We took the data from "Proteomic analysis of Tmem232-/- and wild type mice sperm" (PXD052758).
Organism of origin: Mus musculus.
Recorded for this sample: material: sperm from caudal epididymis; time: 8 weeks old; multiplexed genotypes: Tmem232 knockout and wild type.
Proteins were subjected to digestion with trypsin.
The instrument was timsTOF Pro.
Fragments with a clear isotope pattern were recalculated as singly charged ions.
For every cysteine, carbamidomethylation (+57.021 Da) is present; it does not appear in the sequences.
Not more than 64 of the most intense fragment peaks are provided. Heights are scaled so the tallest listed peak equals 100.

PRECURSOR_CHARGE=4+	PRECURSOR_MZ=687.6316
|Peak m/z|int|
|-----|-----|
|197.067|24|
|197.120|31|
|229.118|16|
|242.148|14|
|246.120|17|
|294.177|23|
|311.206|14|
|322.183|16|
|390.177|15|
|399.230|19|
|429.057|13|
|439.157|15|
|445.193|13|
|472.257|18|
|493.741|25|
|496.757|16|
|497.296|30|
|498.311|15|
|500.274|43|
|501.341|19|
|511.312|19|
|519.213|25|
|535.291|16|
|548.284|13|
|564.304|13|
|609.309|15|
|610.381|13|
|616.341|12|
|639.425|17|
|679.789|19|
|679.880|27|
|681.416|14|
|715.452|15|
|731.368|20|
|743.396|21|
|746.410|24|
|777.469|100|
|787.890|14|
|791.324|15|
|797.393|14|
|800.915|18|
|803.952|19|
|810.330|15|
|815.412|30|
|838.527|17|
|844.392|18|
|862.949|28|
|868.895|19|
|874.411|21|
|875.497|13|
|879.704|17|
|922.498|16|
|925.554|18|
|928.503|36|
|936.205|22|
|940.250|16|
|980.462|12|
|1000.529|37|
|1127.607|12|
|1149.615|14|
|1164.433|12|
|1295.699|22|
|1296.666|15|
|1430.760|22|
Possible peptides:
  SVQRCIALAQLLVEQNFPAIAIHR (very likely, 90%)
Theoretical neutral mass: 2746.5065 Da
Mass error: -3.3 ppm
Share of listed intensity explained: 23%
Cleavages seen: 6 of 23
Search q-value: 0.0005
Source protein: Spliceosome RNA helicase Ddx39b (Ddx39b, Q9Z1N5)
Organism: Mus musculus
Residues the ladder does not order: S1-A7, L11-V13, E14-F17, P18-R24
Fragment ions: 390.177 [int(QNF)], 500.274 [b9++], 564.304 [b10++], 777.469 [y7], 797.393 [b7-H2O], 815.412 [b7], 928.503 [b8], 1127.607 [b10], 1149.615 [y10-NH3], 1295.699 [y11]